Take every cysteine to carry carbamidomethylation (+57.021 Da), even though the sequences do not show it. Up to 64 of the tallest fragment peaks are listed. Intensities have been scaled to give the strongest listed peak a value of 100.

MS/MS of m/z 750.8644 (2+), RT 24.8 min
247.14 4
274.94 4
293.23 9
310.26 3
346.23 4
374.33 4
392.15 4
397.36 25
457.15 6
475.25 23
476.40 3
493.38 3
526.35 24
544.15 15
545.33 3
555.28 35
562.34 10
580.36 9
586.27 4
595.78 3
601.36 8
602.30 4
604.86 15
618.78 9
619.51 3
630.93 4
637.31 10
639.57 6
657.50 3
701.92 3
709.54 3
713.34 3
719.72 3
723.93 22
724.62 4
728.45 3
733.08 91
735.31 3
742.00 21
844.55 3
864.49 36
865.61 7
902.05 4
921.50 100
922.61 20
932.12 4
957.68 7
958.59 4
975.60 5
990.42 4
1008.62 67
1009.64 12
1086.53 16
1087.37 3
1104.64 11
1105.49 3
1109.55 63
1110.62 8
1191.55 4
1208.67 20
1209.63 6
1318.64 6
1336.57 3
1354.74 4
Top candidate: EYVTSGPQLESYK [high]
Monoisotopic mass: 1499.7144 Da
Precursor error: -0.1 ppm
Matched intensity: 72%
Backbone bonds with an ion: 9 of 12
Residues whose order the peaks leave open: E1-Y2, P7-Q8, Y12-K13
Fragment assignments: 921.50: y8, 1008.62: y9, 1109.55: y10, 864.49: y7, 555.28: y10++, 397.36: y3, 526.35: y4, 475.25: b4-H2O, 742.00: p-H2O++, 922.61: y8 isotope, 1208.67: y11, 1086.53: b10-H2O, 604.86: y11++, 1009.64: y9 isotope, 1104.64: b10, 562.34: b5-H2O, 637.31: b6, 293.23: b2, 580.36: b5, 1110.62: y10 isotope, 865.61: y7 isotope, 957.68: b9-H2O, 639.57: y5, 1209.63: y11 isotope, 975.60: b9, 374.33: b3-H2O, 392.15: b3, 1191.55: b11, 310.26: y2, 844.55: b8-H2O, 493.38: b4, 1087.37: b10-H2O isotope, 1105.49: b10 isotope, 476.40: b4-H2O isotope

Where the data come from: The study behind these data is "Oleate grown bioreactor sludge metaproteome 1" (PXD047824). Conditions of this sample: organism: bioreactor sludge microbial community; material: anaerobic bioreactor sludge; treatment: oleate (C18:1); medium: oleate; extract: SDS-PAGE gel fraction, trypsin digest; method: nanoLC-MS/MS, LTQ-Orbitrap. The sample was digested using trypsin. Note that fragmentation was by CID. Low-resolution MS/MS; allow 0.5 m/z on fragment masses.